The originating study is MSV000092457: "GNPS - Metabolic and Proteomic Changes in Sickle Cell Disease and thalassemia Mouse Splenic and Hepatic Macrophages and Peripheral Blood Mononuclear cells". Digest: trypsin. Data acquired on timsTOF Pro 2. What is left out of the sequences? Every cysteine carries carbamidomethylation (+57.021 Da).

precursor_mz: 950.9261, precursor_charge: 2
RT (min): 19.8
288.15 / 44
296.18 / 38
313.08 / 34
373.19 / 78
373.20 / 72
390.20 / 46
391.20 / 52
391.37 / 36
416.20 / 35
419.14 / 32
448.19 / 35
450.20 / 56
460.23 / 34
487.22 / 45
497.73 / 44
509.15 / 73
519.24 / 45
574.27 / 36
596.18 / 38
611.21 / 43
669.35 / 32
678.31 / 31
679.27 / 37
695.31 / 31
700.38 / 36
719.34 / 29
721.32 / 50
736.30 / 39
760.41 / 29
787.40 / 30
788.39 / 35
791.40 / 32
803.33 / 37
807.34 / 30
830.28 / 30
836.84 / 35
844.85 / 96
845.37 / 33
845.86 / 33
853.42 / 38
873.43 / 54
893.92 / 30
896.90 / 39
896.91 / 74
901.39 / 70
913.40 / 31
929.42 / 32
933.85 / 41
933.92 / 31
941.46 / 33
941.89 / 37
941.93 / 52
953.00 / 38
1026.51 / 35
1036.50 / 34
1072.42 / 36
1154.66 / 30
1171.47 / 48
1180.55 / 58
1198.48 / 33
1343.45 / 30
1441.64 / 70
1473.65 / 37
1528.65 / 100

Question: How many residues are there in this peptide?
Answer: Residue count: 16.

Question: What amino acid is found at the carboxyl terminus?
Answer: K, that is, lysine.

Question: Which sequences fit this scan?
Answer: VICSCTEGYQLAEDQK [secure]

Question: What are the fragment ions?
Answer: 373.19 [b3+]; 390.20 [y3+]; 509.15 [int(CSCT)]; 519.24 [y4+]; 721.32 [y12++]; 844.85 [y14++]; 901.39 [y15++]; 941.93 [precursor-H2O++]; 1180.55 [y10+]; 1198.48 [b10+]; 1441.64 [y12+]; 1528.65 [y13+]

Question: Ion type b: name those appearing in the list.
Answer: b3 and b10.